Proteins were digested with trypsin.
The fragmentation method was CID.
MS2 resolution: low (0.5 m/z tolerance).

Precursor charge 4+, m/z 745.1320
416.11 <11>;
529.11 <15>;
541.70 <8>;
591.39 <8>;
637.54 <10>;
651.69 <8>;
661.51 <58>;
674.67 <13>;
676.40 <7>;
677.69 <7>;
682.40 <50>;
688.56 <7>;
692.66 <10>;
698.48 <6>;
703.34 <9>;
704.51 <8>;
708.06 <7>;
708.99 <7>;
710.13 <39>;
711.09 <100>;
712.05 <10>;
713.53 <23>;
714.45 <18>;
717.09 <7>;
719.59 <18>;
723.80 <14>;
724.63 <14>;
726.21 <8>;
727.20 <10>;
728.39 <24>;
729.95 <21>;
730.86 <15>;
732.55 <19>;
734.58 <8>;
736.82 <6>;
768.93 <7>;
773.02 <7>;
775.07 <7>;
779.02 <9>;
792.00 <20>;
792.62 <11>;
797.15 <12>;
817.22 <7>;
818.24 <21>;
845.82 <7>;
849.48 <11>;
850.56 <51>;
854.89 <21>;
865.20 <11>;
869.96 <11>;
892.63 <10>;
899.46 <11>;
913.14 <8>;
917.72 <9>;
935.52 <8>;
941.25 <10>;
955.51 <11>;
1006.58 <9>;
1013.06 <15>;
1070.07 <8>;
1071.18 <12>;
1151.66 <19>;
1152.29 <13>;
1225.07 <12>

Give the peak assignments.
416.11 = y3, 676.40 = y5, 792.00 = y12 2+, 899.46 = y14 2+, 1006.58 = y16 2+, 869.96 = y21 3+, 698.48 = b12 2+, 1070.07 = b18 2+, 1151.66 = b19 2+, 1225.07 = b20 2+, 817.22 = b20 3+

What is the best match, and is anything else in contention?
IKEHEESLDVTNPRDFIDYFLIQR
Chance of being right: 99%

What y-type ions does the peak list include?
y3, y5, y12, y14, y16 and y21.

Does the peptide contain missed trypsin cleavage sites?
Yes: after K2 and R14 (2 in all).

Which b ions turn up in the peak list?
b12, b18, b19 and b20.

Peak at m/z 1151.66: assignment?
m/z 1151.66 represents b19 2+, namely the first 19 residues (IKEHEESLDVTNPRDFIDY), charge 2+.